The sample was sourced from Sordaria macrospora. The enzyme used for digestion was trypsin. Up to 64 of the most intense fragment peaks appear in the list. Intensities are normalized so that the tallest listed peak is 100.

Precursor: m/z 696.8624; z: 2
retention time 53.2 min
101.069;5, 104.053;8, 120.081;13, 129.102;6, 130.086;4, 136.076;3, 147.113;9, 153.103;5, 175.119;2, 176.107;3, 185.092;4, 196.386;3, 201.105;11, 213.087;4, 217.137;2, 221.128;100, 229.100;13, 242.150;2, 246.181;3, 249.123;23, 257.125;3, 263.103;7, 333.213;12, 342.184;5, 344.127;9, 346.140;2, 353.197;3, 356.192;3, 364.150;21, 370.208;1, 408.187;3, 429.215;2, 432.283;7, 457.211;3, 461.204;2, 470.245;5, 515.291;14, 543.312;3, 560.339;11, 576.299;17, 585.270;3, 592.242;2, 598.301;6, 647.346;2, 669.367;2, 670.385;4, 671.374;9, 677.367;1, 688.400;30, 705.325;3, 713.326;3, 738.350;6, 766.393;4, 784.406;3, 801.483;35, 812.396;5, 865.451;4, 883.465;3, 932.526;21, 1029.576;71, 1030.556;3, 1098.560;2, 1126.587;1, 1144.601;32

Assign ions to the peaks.
147.113 y1 | 246.181 y2 | 333.213 y3 | 432.283 y4 | 560.339 y5 | 688.400 y6 | 801.483 y7 | 932.526 y8 | 1029.576 y9 | 515.291 y9^2 | 1144.601 y10 | 249.123 b2 | 364.150 b3 | 461.204 b4 | 592.242 b5 | 705.325 b6 | 129.102 y1-18 | 130.086 y1-17 | 543.312 y5-17 | 670.385 y6-18 | 671.374 y6-17 | 1126.587 y10-18 | 346.140 b3-18 | 221.128 a2 | 185.092 internal DP-28 | 201.105 internal PM-28 | 213.087 internal DP | 229.100 internal PM | 242.150 internal IQ | 257.125 internal QQ | 263.103 internal FD | 342.184 internal PMI | 344.127 internal DPM | 356.192 internal QQV | 370.208 internal IQQ | 457.211 internal DPMI | 470.245 internal PMIQ | 598.301 internal PMIQQ | 104.053 Imm-M | 120.081 Imm-F

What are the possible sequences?
TFDPMIQQVSVK
Probability correct: 99%

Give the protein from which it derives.
Glutathione reductase (SMACR_04094, A0A8S8ZM05), residues 250 to 261.

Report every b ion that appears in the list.
b2, b3, b4, b5 and b6.

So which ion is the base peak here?
For m/z 221.128, the assignment is a2: the first 2 residues (TF), charge 1+, minus CO.